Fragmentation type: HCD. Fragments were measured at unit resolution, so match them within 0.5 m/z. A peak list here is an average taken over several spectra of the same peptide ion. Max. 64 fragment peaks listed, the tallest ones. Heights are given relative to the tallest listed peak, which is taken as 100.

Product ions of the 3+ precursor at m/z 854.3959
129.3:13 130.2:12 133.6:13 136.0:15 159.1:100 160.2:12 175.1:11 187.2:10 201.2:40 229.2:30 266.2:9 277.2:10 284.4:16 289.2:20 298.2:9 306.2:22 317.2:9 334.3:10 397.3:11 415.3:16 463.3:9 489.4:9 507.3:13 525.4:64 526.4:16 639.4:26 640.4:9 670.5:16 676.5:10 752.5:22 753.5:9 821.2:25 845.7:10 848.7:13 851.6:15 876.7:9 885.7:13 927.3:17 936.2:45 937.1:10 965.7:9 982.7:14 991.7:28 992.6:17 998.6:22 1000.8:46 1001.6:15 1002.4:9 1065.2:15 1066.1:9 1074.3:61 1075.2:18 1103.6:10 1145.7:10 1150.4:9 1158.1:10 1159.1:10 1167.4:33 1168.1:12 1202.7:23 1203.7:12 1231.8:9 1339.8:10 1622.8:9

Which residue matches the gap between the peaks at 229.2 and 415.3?
The gap amounts to 186.1; the matching residue is tryptophan (W) at residue mass 186.1.

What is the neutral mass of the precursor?
In daltons, 2560.166, from (m/z − 1.00728) × 3.

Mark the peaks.
284.4 = y2 +HK, 525.4 = y5 +PGS, 639.4 = y6 +N, 752.5 = y7 +L, 851.6 = y8 +V, 998.6 = y9 +F, 1145.7 = y10 +F, 1202.7 = y11 +G, 1339.8 = y12 +H, 670.5 = y12++, 821.2 = y15++ +GED, 885.7 = y16++ +E, 936.2 = y17++ +T, 1000.8 = y18++ +E, 1074.3 = y19++ +F, 1167.4 = y20++ +W, 1231.8 = y21++ +E, 229.2 = b2 +VE, 415.3 = b3 +W, 266.2 = y2-H2O, 507.3 = y5-H2O, 1622.8 = y15-H2O, 876.7 = y16-H2O++, 991.7 = y18-H2O++, 1065.2 = y19-H2O++, 1158.1 = y20-H2O++, 397.3 = b3-H2O, 201.2 = a2, 848.7 = parent-H2O+++, 159.1 = immonium W, 526.4 = y5 isotope, 640.4 = y6 isotope, 753.5 = y7 isotope, 1203.7 = y11 isotope

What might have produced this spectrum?
VEWFETEGEDHGFFVLNPGSHK
Reliability: very high, 99%

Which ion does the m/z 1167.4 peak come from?
m/z 1167.4: y20++, the last 20 residues (WFETEGEDHGFFVLNPGSHK), charge 2+.

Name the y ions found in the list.
y2, y5, y6, y7, y8, y9, y10, y11, y12, y15, y16, y17, y18, y19, y20 and y21.

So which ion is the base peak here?
That peak, m/z 159.1, is immonium W: the immonium ion of tryptophan.

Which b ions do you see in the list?
b2 and b3.